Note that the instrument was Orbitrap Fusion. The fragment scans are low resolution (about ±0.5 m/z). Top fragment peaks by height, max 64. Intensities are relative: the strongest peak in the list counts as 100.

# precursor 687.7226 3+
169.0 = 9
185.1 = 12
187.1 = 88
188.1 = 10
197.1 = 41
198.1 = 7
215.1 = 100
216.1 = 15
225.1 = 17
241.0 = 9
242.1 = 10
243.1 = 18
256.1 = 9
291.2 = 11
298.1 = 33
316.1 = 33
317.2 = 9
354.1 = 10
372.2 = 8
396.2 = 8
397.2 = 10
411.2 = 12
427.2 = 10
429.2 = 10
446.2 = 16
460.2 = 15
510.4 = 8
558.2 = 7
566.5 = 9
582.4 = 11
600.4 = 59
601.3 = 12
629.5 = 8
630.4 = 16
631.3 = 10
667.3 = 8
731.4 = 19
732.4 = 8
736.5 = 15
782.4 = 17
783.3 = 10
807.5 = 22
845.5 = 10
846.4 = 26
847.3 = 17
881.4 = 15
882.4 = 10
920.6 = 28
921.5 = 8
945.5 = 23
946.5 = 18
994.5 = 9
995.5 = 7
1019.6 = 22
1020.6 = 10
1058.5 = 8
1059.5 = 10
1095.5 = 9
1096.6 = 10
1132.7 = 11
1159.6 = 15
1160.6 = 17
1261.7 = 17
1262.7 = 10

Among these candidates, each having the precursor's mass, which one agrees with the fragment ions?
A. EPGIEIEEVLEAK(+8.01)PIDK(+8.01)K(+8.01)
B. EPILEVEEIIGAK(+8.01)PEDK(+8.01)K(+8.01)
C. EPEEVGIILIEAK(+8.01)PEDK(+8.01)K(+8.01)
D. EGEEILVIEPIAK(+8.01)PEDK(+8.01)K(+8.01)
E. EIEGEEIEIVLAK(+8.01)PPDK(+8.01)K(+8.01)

Answer: E
Matching the b and y ions to the spectrum gives 2 for A, 2 for B, 1 for C, 4 for D and 17 for E.

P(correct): 0.99
Ion assignments: [(215.1, "a2"), (600.4, "y5"), (920.6, "y8"), (1019.6, "y9"), (807.5, "y7"), (731.4, "b13^2"), (243.1, "b2"), (782.4, "b7-H2O"), (1261.7, "y11"), (225.1, "b2-H2O"), (736.5, "y6"), (411.2, "b4-H2O"), (601.3, "y5 isotope"), (1132.7, "y10"), (582.4, "y5-H2O"), (291.2, "y2"), (354.1, "b3-H2O"), (429.2, "b4"), (1020.6, "y9 isotope"), (783.3, "b7-H2O isotope"), (1262.7, "y11 isotope"), (845.5, "y15^2"), (921.5, "y8 isotope"), (372.2, "b3"), (510.4, "y9^2"), (558.2, "b5")]